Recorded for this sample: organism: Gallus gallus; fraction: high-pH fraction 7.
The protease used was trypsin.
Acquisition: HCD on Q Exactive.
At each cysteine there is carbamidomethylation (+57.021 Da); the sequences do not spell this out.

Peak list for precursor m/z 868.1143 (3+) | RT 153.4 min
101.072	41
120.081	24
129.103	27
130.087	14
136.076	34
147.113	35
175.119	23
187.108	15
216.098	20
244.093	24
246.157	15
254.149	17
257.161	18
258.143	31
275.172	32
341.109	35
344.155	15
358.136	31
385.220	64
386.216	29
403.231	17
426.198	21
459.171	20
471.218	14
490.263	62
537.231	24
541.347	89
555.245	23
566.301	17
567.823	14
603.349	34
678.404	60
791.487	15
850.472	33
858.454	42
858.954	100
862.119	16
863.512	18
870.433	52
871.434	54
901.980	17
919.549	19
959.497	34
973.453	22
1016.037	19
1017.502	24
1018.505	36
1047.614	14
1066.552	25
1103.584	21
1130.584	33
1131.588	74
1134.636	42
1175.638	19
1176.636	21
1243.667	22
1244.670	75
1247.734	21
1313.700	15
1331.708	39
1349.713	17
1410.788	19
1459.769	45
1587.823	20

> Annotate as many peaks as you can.
175.119 y1 +R; 246.157 y2 +A; 541.347 y5 +PVV; 678.404 y6 +H; 791.487 y7 +I; 919.549 y8 +Q; 1047.614 y9 +Q; 1134.636 y10 +S; 567.823 y10²⁺; 1247.734 y11 +L; 1410.788 y12 +Y; 901.980 y15²⁺ +TQY; 959.497 y16²⁺ +D; 1016.037 y17²⁺ +I; 1066.552 y18²⁺ +T; 244.093 b2 +QD; 358.136 b3 +N; 471.218 b4 +L; 341.109 b3-NH3; 555.245 b5-NH3; 101.072 a1; 216.098 a2; 862.119 precursor-H2O³⁺; 344.155 internal SQQ; 136.076 imm. Y

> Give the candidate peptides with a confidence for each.
QDNLTIDTQYYLSQQIHPVVAR [near certain]

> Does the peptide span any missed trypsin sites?
None.

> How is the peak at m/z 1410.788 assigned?
m/z 1410.788 is y12: the last 12 residues (YLSQQIHPVVAR), charge 1+.